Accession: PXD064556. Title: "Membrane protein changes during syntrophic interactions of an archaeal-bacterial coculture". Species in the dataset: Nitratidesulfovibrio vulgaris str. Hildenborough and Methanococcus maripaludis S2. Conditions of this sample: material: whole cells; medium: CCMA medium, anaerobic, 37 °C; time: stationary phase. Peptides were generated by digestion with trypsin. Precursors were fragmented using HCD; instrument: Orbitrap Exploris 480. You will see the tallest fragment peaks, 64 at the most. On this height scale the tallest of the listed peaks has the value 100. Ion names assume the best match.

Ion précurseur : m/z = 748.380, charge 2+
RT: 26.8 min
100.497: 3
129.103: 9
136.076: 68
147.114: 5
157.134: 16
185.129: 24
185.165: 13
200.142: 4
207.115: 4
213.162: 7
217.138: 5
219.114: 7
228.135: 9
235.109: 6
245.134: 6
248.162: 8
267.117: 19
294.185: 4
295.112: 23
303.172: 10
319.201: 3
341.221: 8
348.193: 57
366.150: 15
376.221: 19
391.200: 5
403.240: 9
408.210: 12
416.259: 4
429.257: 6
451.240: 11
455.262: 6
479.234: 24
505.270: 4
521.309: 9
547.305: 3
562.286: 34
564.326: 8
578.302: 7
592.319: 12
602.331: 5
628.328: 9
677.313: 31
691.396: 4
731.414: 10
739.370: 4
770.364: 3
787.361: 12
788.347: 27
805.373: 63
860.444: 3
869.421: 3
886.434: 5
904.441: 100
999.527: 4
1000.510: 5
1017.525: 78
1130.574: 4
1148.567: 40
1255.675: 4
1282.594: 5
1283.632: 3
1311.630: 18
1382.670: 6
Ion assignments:
| m/z | ion |
|---|---|
| 147.114 | y1 |
| 248.162 | y2 |
| 319.201 | y3 |
| 376.221 | y4 |
| 562.286 | y6 |
| 677.313 | y7 |
| 805.373 | y8 |
| 904.441 | y9 |
| 1017.525 | y10 |
| 1148.567 | y11 |
| 1311.630 | y12 |
| 1382.670 | y13 |
| 185.129 | b2 |
| 348.193 | b3 |
| 479.234 | b4 |
| 592.319 | b5 |
| 129.103 | y1-H2O |
| 787.361 | y8-H2O |
| 788.347 | y8-NH3 |
| 886.434 | y9-H2O |
| 157.134 | a2 |
| 451.240 | a4 |
| 564.326 | a5 |
| 739.370 | p-H2O++ |
| 185.165 | LV-CO internal |
| 200.142 | VQ-CO internal |
| 207.115 | AY-CO internal |
| 213.162 | LV internal |
| 217.138 | ML-CO internal |
| 228.135 | VQ internal |
| 235.109 | AY internal |
| 245.134 | ML internal |
| 267.117 | YM-CO internal |
| 295.112 | YM internal |
| 341.221 | LVQ internal |
| 366.150 | AYM internal |
| 136.076 | immonium Y |
Rank 1: LAYMLVQDGEGATK
Posterior probability: 99%
Could also be: none
Modifications: none | Chemical formula: C65H106N16O22S | Bond coverage: 12 of 13 | Protein match: Arginine biosynthesis bifunctional protein ArgJ (argJ, P62060) | Location: 256-269 | Protein's organism: Nitratidesulfovibrio vulgaris